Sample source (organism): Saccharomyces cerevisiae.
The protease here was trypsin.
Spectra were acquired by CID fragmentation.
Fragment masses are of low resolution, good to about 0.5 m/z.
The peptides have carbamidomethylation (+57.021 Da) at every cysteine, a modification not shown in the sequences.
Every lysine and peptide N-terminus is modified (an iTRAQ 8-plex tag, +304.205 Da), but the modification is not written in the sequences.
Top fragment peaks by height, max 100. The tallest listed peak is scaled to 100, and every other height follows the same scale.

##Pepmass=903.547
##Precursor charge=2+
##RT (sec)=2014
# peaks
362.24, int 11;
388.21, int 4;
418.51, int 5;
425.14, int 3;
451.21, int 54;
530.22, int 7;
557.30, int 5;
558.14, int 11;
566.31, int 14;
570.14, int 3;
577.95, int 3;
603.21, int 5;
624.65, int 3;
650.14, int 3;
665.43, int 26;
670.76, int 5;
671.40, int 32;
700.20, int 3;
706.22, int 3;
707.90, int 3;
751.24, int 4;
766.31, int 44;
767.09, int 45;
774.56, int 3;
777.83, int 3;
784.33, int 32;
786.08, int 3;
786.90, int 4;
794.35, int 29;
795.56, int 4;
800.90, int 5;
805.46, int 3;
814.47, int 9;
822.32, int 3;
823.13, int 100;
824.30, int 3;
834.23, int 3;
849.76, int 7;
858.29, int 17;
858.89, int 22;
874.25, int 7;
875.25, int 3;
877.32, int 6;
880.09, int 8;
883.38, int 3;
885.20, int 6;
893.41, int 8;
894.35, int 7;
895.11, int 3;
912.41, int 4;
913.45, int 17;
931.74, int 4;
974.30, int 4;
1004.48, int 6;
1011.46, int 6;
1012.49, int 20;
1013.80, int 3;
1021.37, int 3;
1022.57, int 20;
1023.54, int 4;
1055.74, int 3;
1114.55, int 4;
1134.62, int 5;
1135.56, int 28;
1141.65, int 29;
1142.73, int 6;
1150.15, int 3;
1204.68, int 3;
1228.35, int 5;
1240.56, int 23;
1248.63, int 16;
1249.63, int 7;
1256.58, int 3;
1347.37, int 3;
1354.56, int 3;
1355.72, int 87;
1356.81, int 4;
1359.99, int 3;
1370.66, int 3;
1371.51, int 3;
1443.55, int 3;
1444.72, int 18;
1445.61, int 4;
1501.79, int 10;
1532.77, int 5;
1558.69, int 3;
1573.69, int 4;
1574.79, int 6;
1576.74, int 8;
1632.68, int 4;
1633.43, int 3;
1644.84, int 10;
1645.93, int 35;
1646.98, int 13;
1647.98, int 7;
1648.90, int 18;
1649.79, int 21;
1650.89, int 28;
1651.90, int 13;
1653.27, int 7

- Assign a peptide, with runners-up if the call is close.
  GPVLLEVEVDK - 99%

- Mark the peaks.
  1355.72 [b10], 451.21 [y1], 671.40 [b4], 784.33 [b5], 1141.65 [b8], 794.35 [y4], 1135.56 [y7], 665.43 [y3 or y9-H2O^2], 1240.56 [b9], 1022.57 [y6], 1012.49 [b7], 1444.72 [y10], 913.45 [b6], 1248.63 [y8], 566.31 [y2], 362.24 [b1], 558.14 [b3], 893.41 [y5], 530.22 [a3], 1249.63 [y8 13C], 1004.48 [y6-H2O], 1142.73 [b8 13C], 1356.81 [b10 13C], 1023.54 [y6 13C], 1445.61 [y10 13C]

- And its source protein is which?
  Acetolactate synthase catalytic subunit, mitochondrial (ILV2, P07342), residues 637 to 647.